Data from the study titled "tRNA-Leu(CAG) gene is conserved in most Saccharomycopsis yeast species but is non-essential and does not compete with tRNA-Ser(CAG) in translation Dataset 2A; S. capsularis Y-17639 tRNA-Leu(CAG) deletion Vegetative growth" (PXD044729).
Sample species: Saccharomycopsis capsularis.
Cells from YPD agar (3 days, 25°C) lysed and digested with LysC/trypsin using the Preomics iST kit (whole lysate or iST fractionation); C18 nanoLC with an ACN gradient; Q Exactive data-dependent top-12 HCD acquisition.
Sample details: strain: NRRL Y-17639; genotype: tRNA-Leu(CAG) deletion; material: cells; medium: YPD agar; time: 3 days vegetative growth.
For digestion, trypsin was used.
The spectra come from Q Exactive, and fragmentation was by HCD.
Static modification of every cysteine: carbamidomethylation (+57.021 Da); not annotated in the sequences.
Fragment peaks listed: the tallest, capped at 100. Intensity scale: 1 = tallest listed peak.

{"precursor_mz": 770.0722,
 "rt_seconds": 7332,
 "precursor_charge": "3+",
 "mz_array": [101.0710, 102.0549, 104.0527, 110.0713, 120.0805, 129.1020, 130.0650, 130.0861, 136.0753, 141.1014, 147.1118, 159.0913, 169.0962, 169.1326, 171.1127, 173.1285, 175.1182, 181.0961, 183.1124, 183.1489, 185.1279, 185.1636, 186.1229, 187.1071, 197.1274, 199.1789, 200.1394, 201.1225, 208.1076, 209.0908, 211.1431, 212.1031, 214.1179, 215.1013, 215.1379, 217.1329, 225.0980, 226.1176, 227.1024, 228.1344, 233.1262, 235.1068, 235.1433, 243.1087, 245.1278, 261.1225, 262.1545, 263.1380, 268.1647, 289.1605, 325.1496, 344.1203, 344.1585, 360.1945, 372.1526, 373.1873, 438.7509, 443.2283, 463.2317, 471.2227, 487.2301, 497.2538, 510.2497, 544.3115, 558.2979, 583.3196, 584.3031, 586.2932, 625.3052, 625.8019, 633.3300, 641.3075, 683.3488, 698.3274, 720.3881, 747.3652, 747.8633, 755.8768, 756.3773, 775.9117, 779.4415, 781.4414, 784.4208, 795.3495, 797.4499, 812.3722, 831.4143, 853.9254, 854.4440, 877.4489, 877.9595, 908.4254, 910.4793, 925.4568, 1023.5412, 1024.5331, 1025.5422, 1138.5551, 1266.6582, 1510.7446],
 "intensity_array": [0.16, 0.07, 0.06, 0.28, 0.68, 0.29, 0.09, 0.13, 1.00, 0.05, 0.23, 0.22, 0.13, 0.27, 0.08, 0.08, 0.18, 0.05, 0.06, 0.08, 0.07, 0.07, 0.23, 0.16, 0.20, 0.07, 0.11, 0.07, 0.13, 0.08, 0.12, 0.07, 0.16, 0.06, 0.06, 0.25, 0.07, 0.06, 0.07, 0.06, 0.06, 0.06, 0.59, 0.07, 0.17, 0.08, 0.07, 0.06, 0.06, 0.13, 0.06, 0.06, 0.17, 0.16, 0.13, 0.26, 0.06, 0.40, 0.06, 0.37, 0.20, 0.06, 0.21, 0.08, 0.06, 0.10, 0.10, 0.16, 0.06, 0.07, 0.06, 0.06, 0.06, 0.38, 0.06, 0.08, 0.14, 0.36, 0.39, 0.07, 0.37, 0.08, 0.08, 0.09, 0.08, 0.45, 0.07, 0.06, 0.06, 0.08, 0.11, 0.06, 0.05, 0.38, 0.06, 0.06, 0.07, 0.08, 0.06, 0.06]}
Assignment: KPYVLPVPFQNVLNGGSHAGGR as its M+1 isotope
Probability: 0.60
Matched peaks:
y1+	175.1182
y3+	289.1605
y4+	360.1945
y5+	497.2538
y7+	641.3075
y8+	698.3274
y9+	812.3722
y10+	925.4568
y10++	463.2317
y11+	1024.5331
y12+	1138.5551
y15+	1510.7446
y15++	755.8768
y18++	910.4793
y9-NH3+	795.3495
y10-NH3+	908.4254
y13-NH3++	625.3052
y15-NH3++	747.3652
int(PFQ)	373.1873
int(PFQN)	487.2301
int(PFQNV)	586.2932
int(PVPFQN)	683.3488
imm. Q	101.0710
imm. H	110.0713
imm. F	120.0805
imm. Y	136.0753
y13-NH3++ isotope	625.8019
y15-NH3++ isotope	747.8633
y15++ isotope	756.3773
y11+ isotope	1025.5422